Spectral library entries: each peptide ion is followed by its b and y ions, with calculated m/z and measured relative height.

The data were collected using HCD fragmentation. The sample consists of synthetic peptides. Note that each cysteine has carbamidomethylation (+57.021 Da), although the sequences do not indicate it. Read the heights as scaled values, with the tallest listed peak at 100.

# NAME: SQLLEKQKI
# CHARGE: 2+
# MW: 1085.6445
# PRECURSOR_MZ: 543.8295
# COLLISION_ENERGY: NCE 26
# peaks
132.10, Intensität 3.0 = y1
216.10, Intensität 100.0 = b2
260.20, Intensität 14.0 = y2
329.18, Intensität 44.0 = b3
388.26, Intensität 4.0 = y3
436.28, Intensität 15.0 = y7^2+
442.27, Intensität 9.0 = b4
478.28, Intensität 20.0 = b8^2+
500.31, Intensität 6.0 = y8^2+
516.35, Intensität 15.0 = y4
571.31, Intensität 7.0 = b5
645.39, Intensität 28.0 = y5
699.40, Intensität 4.0 = b6
758.48, Intensität 49.0 = y6
827.46, Intensität 20.0 = b7
871.56, Intensität 63.0 = y7
955.56, Intensität 6.0 = b8

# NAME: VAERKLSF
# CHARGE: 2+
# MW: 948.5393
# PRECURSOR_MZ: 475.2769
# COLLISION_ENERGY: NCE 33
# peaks
166.09, Intensität 93.0 = y1
171.11, Intensität 50.0 = b2
253.12, Intensität 71.0 = y2
349.22, Intensität 26.0 = b6^2+
392.74, Intensität 31.0 = b7^2+
425.74, Intensität 64.0 = y7^2+
456.26, Intensität 13.0 = b4
584.35, Intensität 41.0 = b5
650.40, Intensität 15.0 = y5
697.44, Intensität 51.0 = b6
784.47, Intensität 14.0 = b7
850.48, Intensität 100.0 = y7

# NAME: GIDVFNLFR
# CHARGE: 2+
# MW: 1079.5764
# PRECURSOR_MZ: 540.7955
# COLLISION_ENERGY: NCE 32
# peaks
171.11, Intensität 38.0 = b2
175.12, Intensität 10.0 = y1
286.14, Intensität 58.0 = b3
322.19, Intensität 11.0 = y2
348.70, Intensität 1.0 = y5^2+
385.21, Intensität 4.0 = b4
435.27, Intensität 9.0 = y3
549.31, Intensität 29.0 = y4
696.38, Intensität 97.0 = y5
795.45, Intensität 33.0 = y6
910.48, Intensität 100.0 = y7

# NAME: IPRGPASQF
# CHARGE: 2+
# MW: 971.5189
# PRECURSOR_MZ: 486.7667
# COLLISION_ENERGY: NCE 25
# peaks
166.09, Intensität 78.0 = y1
211.14, Intensität 4.0 = b2
294.14, Intensität 19.0 = y2
296.68, Intensität 6.0 = b6^2+
340.20, Intensität 9.0 = b7^2+
367.25, Intensität 10.0 = b3
381.18, Intensität 10.0 = y3
404.23, Intensität 80.0 = b8^2+
424.27, Intensität 2.0 = b4
430.22, Intensität 69.0 = y8^2+
549.27, Intensität 3.0 = y5
592.36, Intensität 66.0 = b6
606.29, Intensität 6.0 = y6
679.39, Intensität 71.0 = b7
762.39, Intensität 16.0 = y7
807.45, Intensität 100.0 = b8
859.44, Intensität 62.0 = y8

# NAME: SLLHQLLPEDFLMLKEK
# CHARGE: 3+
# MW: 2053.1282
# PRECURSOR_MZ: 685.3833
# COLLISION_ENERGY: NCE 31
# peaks
147.11, Intensität 12.0 = y1
201.12, Intensität 16.0 = b2
276.16, Intensität 4.0 = y2
324.69, Intensität 2.0 = y5^2+
346.71, Intensität 4.0 = b6^2+
381.23, Intensität 4.0 = y6^2+
404.25, Intensität 20.0 = y3
451.27, Intensität 18.0 = b4
454.77, Intensität 10.0 = y7^2+
512.28, Intensität 3.0 = y8^2+
516.30, Intensität 5.0 = b9^2+
517.33, Intensität 24.0 = y4
573.81, Intensität 4.0 = b10^2+
579.32, Intensität 32.0 = b5
625.33, Intensität 86.0 = y10^2+
648.37, Intensität 57.0 = y5
692.41, Intensität 100.0 = b6
761.46, Intensität 43.0 = y6
805.49, Intensität 96.0 = b7
870.97, Intensität 10.0 = y14^2+
908.53, Intensität 22.0 = y7
1023.55, Intensität 37.0 = y8
1146.62, Intensität 21.0 = b10
1152.60, Intensität 18.0 = y9
1249.65, Intensität 49.0 = y10
1293.68, Intensität 11.0 = b11
1362.73, Intensität 3.0 = y11

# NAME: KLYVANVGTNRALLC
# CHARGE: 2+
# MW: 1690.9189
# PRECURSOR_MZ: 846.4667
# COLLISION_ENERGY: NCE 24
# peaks
179.05, Intensität 15.0 = y1
242.19, Intensität 10.0 = b2
292.13, Intensität 18.0 = y2
405.25, Intensität 11.0 = b3
504.32, Intensität 21.0 = b4
575.36, Intensität 18.0 = b5
608.84, Intensität 2.0 = b11^2+
632.35, Intensität 4.0 = y5
644.36, Intensität 7.0 = b12^2+
689.40, Intensität 5.0 = b6
700.90, Intensität 38.0 = b13^2+
725.88, Intensität 7.0 = y13^2+
746.40, Intensität 5.0 = y6
757.45, Intensität 100.0 = b14^2+
782.42, Intensität 6.0 = y14^2+
788.47, Intensität 29.0 = b7
904.47, Intensität 61.0 = y8
946.54, Intensität 2.0 = b9
1003.54, Intensität 14.0 = y9
1060.58, Intensität 2.0 = b10
1117.58, Intensität 26.0 = y10
1188.62, Intensität 32.0 = y11
1216.68, Intensität 2.0 = b11
1287.68, Intensität 16.0 = y12
1400.80, Intensität 6.0 = b13
1450.75, Intensität 16.0 = y13
1513.88, Intensität 3.0 = b14
1563.83, Intensität 6.0 = y14

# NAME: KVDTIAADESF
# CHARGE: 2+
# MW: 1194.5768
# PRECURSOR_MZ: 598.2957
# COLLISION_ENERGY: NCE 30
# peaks
166.09, Intensität 100.0 = y1
228.17, Intensität 3.0 = b2
253.12, Intensität 86.0 = y2
314.69, Intensität 2.0 = b6^2+
343.20, Intensität 10.0 = b3
350.21, Intensität 3.0 = b7^2+
382.16, Intensität 3.0 = y3
407.72, Intensität 2.0 = b8^2+
444.25, Intensität 6.0 = b4
472.24, Intensität 6.0 = b9^2+
497.19, Intensität 3.0 = y4
515.76, Intensität 4.0 = b10^2+
557.33, Intensität 24.0 = b5
568.22, Intensität 2.0 = y5
628.37, Intensität 23.0 = b6
639.26, Intensität 4.0 = y6
699.40, Intensität 28.0 = b7
814.43, Intensität 37.0 = b8
943.47, Intensität 43.0 = b9
1030.51, Intensität 24.0 = b10

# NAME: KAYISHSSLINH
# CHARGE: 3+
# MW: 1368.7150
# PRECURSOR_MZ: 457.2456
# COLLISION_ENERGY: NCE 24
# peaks
156.08, Intensität 63.0 = y1
200.14, Intensität 6.0 = b2
270.12, Intensität 22.0 = y2
335.68, Intensität 2.0 = y6^2+
350.69, Intensität 33.0 = b6^2+
363.20, Intensität 2.0 = b3
383.20, Intensität 15.0 = y3
394.21, Intensität 25.0 = b7^2+
404.21, Intensität 13.0 = y7^2+
437.72, Intensität 10.0 = b8^2+
447.73, Intensität 19.0 = y8^2+
476.29, Intensität 3.0 = b4
494.27, Intensität 15.0 = b9^2+
496.29, Intensität 12.0 = y4
504.27, Intensität 12.0 = y9^2+
550.81, Intensität 11.0 = b10^2+
563.32, Intensität 11.0 = b5
583.32, Intensität 27.0 = y5
585.80, Intensität 60.0 = y10^2+
607.83, Intensität 23.0 = b11^2+
621.32, Intensität 100.0 = y11^2+
670.35, Intensität 42.0 = y6
700.38, Intensität 5.0 = b6
807.41, Intensität 4.0 = y7
894.44, Intensität 8.0 = y8
987.53, Intensität 2.0 = b9

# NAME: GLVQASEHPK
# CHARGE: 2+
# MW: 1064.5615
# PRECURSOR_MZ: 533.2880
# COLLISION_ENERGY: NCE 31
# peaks
147.11, Intensität 20.0 = y1
171.11, Intensität 39.0 = b2
244.17, Intensität 32.0 = y2
270.18, Intensität 25.0 = b3
381.22, Intensität 12.0 = y3
398.24, Intensität 5.0 = b4
398.70, Intensität 18.0 = y7^2+
448.24, Intensität 36.0 = y8^2+
469.28, Intensität 5.0 = b5
510.27, Intensität 6.0 = y4
597.30, Intensität 43.0 = y5
668.34, Intensität 100.0 = y6
796.39, Intensität 74.0 = y7
822.41, Intensität 9.0 = b8
895.46, Intensität 29.0 = y8

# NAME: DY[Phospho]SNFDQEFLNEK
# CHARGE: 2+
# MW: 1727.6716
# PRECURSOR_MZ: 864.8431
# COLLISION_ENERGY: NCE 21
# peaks
147.11, Intensität 9.0 = y1
276.16, Intensität 19.0 = y2
359.06, Intensität 53.0 = b2
390.20, Intensität 58.0 = y3
446.10, Intensität 31.0 = b3
503.28, Intensität 38.0 = y4
560.14, Intensität 16.0 = b4
650.35, Intensität 35.0 = y5
707.21, Intensität 63.0 = b5
779.39, Intensität 43.0 = y6
822.23, Intensität 12.0 = b6
907.45, Intensität 17.0 = y7
1022.48, Intensität 100.0 = y8
1079.34, Intensität 13.0 = b8
1169.55, Intensität 36.0 = y9
1283.59, Intensität 17.0 = y10
1339.49, Intensität 18.0 = b10
1370.62, Intensität 19.0 = y11

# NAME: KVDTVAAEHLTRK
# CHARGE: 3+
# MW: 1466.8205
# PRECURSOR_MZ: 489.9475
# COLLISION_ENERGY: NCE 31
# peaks
147.11, Intensität 14.1 = y1
228.17, Intensität 6.4 = b2
272.16, Intensität 2.6 = b5^2+
303.21, Intensität 2.6 = y2
327.71, Intensität 29.5 = y5^2+
343.20, Intensität 5.1 = b3
392.23, Intensität 5.1 = y6^2+
404.26, Intensität 21.8 = y3
427.75, Intensität 9.0 = y7^2+
444.25, Intensität 2.6 = b4
463.26, Intensität 20.5 = y8^2+
476.25, Intensität 12.8 = b9^2+
512.80, Intensität 16.7 = y9^2+
517.35, Intensität 33.3 = y4
543.31, Intensität 3.8 = b5
563.32, Intensität 26.9 = y10^2+
583.31, Intensität 2.6 = b11^2+
614.35, Intensität 6.4 = b6
620.84, Intensität 100.0 = y11^2+
654.40, Intensität 25.6 = y5
661.36, Intensität 9.0 = b12^2+
670.37, Intensität 74.4 = y12^2+
685.39, Intensität 6.4 = b7
783.45, Intensität 12.8 = y6
814.43, Intensität 7.7 = b8
854.48, Intensität 15.4 = y7
925.52, Intensität 20.5 = y8
1024.59, Intensität 3.8 = y9
1125.64, Intensität 1.3 = y10

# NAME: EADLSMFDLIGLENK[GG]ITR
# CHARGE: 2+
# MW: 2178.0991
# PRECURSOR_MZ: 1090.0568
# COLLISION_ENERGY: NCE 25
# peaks
175.12, Intensität 4.0 = y1
276.17, Intensität 7.0 = y2
316.11, Intensität 7.0 = b3
389.25, Intensität 5.0 = y3
429.20, Intensität 2.0 = b4
647.27, Intensität 5.0 = b6
745.43, Intensität 11.0 = y5
794.34, Intensität 6.0 = b7
832.45, Intensität 3.0 = y13^2+
874.47, Intensität 17.0 = y6
875.96, Intensität 4.0 = y14^2+
909.37, Intensität 10.0 = b8
987.56, Intensität 13.0 = y7
990.02, Intensität 5.0 = y16^2+
1022.45, Intensität 17.0 = b9
1044.58, Intensität 100.0 = y8
1135.53, Intensität 15.0 = b10
1157.66, Intensität 32.0 = y9
1192.56, Intensität 3.0 = b11
1270.75, Intensität 12.0 = y10
1385.77, Intensität 16.0 = y11
1532.84, Intensität 17.0 = y12
1663.88, Intensität 5.0 = y13

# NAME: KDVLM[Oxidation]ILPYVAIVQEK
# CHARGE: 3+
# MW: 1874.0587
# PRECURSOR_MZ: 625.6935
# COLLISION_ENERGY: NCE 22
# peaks
147.11, Intensität 2.2 = y1
276.16, Intensität 3.3 = y2
302.16, Intensität 5.5 = b5^2+
308.69, Intensität 2.2 = y5^2+
344.21, Intensität 7.7 = y6^2+
358.70, Intensität 12.1 = b6^2+
393.74, Intensität 12.1 = y7^2+
404.21, Intensität 7.7 = y3
415.25, Intensität 33.0 = b7^2+
463.77, Intensität 19.8 = b8^2+
503.28, Intensität 29.7 = y4
523.80, Intensität 78.0 = y9^2+
545.30, Intensität 15.4 = b9^2+
580.34, Intensität 4.4 = y10^2+
594.84, Intensität 29.7 = b10^2+
603.32, Intensität 17.6 = b5
616.37, Intensität 40.6 = y5
630.36, Intensität 26.4 = b11^2+
686.90, Intensität 5.5 = b12^2+
687.40, Intensität 79.1 = y6
716.40, Intensität 75.8 = b6
736.43, Intensität 2.2 = b13^2+
786.47, Intensität 24.2 = y7
829.49, Intensität 58.3 = b7
949.54, Intensität 8.8 = y8
1046.59, Intensität 100.0 = y9
1089.60, Intensität 35.2 = b9
1188.67, Intensität 5.5 = b10
1259.71, Intensität 6.6 = b11